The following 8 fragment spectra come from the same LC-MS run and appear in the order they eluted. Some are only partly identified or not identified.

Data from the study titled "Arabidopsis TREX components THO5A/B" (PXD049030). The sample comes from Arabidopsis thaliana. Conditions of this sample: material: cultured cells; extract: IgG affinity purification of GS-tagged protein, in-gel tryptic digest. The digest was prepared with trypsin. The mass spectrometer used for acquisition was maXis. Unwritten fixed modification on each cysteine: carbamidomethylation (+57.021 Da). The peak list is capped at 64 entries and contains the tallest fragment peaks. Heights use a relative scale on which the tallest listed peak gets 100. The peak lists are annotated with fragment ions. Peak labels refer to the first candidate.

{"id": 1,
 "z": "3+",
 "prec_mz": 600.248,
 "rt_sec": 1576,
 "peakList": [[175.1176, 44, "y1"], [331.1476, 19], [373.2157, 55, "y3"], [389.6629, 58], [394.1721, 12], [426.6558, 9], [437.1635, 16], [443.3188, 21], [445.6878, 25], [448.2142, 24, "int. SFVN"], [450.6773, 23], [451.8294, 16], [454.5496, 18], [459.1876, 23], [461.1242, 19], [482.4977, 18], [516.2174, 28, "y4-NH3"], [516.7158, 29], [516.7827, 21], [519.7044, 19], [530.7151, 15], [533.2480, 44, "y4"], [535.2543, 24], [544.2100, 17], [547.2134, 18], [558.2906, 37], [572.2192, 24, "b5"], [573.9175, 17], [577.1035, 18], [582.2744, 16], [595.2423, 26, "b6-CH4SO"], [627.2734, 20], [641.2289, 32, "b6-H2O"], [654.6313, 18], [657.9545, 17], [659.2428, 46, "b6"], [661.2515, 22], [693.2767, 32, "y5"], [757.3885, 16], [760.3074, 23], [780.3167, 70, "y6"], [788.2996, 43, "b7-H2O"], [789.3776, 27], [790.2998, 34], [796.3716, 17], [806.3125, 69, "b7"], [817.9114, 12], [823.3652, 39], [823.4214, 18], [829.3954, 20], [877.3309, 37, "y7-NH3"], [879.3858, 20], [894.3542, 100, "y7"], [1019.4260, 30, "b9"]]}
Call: M[+15.9949]AEHSSFVNSCCPTR
Probability correct: 98%
Mods: oxidation on M1 | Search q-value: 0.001

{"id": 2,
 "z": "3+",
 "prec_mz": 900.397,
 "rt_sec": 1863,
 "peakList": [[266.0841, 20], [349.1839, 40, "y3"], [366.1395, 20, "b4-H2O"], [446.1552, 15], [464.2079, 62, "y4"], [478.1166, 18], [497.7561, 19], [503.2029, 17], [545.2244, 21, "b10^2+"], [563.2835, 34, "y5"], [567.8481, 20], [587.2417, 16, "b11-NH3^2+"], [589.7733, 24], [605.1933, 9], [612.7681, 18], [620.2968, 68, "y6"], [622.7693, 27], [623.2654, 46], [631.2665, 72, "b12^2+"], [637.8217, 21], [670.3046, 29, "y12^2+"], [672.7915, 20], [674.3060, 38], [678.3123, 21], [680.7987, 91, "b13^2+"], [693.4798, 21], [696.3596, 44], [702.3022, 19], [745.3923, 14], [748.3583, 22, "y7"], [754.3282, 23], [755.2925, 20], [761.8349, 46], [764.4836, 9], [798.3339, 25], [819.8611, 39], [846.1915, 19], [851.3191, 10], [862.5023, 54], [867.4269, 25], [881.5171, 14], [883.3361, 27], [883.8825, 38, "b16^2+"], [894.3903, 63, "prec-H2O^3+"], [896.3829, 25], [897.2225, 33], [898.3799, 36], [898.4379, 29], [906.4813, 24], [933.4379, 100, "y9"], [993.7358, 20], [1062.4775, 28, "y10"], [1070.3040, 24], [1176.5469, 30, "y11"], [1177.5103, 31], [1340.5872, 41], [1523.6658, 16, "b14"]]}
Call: DGPNM[+15.9949]SRPM[+15.9949]ATAVYNEGQQGVDSSR
Probability correct: 90%
Mods: oxidation on M5 and oxidation on M9 | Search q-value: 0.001

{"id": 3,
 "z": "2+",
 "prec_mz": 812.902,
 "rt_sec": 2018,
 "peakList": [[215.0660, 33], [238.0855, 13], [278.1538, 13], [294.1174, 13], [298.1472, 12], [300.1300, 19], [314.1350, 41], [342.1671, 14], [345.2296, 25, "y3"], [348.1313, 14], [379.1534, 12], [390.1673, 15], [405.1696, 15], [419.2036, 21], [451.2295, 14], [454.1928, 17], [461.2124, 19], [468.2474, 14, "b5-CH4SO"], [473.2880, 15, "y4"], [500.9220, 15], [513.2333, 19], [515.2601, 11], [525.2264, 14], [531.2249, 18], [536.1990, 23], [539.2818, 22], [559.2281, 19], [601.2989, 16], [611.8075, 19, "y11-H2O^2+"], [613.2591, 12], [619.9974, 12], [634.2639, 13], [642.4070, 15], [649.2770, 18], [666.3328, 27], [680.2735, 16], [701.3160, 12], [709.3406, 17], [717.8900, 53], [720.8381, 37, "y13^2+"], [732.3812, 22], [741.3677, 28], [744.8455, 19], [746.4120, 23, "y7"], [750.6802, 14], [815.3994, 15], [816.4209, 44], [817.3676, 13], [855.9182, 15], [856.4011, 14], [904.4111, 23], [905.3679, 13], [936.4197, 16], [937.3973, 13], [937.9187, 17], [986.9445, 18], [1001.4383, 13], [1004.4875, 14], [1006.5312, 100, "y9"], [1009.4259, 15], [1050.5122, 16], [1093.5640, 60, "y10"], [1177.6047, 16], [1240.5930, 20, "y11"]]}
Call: ALAEM[+15.9949]SPYTTAQVAR
Probability correct: 99%
Mods: oxidation on M5 | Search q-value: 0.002

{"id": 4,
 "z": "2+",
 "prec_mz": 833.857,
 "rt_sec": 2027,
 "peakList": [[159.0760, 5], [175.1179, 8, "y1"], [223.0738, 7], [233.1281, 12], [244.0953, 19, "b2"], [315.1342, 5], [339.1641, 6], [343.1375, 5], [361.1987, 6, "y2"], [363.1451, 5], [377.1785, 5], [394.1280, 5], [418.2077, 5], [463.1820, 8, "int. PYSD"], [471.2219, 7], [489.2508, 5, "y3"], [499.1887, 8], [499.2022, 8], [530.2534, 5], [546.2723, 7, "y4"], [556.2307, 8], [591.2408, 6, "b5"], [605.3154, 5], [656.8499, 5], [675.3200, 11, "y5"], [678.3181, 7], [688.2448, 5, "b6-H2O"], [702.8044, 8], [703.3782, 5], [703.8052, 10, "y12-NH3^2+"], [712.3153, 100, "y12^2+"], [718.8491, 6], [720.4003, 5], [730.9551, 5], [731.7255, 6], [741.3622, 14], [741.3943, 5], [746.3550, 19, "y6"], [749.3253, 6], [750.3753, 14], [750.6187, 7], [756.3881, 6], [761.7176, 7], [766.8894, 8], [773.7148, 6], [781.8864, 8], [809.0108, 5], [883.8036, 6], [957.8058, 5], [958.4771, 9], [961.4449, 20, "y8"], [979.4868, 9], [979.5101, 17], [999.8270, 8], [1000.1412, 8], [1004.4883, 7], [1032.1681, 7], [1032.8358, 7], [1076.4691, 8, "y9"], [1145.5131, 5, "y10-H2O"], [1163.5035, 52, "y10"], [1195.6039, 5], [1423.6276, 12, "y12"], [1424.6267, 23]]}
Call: DQPYSDSQAEGQWR
Probability correct: 99%
Mods: none | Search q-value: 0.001

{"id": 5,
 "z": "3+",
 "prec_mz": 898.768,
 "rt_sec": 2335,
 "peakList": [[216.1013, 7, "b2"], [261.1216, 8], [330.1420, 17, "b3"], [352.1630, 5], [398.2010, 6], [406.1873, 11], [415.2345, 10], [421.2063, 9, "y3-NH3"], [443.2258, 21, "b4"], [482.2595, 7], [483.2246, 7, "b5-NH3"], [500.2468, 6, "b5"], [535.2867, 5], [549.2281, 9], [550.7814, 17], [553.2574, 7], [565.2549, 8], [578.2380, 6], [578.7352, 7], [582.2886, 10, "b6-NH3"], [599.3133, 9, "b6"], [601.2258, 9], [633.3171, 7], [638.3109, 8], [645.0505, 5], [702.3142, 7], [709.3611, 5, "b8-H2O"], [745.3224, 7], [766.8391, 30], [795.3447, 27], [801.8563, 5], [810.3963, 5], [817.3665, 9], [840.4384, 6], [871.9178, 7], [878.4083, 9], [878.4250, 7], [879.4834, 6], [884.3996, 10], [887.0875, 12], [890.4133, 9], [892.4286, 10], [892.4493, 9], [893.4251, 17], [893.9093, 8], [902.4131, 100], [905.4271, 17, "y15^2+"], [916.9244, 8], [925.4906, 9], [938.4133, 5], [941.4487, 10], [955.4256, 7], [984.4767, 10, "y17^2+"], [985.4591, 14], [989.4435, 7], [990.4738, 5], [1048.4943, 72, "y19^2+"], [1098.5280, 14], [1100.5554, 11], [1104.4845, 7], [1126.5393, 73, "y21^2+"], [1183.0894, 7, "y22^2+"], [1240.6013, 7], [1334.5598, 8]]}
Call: TNNLGVGASAPGEVKPEDDIYEQYK
Probability correct: 90%
Mods: none | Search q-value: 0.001

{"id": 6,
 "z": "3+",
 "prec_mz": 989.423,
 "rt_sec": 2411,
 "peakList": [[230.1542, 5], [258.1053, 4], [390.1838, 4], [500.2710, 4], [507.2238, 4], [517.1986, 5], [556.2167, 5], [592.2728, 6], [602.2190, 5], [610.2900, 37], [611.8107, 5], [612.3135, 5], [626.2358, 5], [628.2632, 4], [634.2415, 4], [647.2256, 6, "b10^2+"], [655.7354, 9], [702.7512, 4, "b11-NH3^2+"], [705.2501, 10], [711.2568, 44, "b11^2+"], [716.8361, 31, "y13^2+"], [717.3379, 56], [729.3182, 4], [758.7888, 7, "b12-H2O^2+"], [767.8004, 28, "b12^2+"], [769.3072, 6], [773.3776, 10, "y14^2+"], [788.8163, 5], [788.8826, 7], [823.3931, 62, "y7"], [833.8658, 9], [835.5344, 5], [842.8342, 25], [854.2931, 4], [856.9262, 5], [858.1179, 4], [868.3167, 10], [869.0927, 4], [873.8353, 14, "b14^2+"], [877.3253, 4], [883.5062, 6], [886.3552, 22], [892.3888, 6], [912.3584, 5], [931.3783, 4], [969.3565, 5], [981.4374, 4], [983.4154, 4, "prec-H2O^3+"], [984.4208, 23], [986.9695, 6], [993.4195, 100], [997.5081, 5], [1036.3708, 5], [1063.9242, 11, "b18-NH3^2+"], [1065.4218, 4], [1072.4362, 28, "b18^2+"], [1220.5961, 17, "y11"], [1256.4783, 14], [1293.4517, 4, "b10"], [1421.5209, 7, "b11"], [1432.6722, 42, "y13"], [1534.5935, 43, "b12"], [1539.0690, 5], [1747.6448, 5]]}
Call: SEERCDEEEEQLPDPNSVPTDFTSR
Probability correct: 60%

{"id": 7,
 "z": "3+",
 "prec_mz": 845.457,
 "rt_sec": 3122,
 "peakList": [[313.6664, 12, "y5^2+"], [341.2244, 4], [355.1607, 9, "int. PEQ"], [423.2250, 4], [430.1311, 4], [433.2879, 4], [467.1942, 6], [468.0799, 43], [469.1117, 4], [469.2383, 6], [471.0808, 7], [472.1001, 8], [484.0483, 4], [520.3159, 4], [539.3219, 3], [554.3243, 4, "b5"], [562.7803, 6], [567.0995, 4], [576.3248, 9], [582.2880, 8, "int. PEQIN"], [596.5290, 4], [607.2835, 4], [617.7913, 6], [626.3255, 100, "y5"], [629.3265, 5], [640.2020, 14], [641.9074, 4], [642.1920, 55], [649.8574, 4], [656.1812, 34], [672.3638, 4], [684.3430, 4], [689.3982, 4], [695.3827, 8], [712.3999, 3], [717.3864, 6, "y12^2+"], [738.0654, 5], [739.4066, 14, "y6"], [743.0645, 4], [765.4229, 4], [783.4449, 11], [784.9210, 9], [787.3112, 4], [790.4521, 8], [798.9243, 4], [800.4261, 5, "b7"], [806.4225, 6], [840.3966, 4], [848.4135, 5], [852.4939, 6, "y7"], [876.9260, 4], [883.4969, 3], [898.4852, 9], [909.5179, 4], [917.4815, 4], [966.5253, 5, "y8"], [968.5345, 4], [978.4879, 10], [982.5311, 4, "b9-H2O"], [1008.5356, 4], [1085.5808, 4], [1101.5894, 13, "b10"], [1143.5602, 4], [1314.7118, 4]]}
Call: ALLQQVM[+15.9949]SLTPEQINLLPPEQR
Probability correct: 90%
Mods: oxidation on M7 | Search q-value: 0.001

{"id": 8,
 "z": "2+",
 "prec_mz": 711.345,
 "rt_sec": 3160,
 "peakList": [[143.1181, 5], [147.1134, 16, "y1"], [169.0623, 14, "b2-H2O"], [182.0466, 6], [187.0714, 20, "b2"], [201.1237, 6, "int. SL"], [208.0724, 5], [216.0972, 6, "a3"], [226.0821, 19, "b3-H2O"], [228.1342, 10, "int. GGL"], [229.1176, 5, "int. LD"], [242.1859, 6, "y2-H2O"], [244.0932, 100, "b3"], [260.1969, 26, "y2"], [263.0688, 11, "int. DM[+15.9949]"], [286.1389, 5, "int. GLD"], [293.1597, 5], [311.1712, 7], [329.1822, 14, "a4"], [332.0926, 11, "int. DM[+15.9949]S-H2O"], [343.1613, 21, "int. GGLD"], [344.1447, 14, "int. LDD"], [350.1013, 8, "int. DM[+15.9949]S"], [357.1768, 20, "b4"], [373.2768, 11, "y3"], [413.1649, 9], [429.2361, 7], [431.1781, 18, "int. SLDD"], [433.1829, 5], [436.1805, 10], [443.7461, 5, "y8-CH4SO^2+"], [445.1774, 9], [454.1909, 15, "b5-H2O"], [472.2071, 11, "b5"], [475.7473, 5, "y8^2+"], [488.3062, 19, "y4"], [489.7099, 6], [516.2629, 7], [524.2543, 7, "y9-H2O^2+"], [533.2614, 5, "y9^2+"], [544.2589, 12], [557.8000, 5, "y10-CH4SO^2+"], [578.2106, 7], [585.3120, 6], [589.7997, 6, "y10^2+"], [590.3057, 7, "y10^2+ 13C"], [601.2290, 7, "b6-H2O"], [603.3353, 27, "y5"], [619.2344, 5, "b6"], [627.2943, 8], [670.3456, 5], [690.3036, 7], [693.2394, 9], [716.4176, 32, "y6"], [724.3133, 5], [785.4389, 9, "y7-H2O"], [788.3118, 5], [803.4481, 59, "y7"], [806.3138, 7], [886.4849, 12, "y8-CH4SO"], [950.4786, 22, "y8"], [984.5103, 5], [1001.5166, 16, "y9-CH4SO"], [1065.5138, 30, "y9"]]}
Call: [+42.0106]-SGGLDM[+15.9949]SLDDIIK
Probability correct: 99%
Mods: acetylation on the N-terminus and oxidation on M6 | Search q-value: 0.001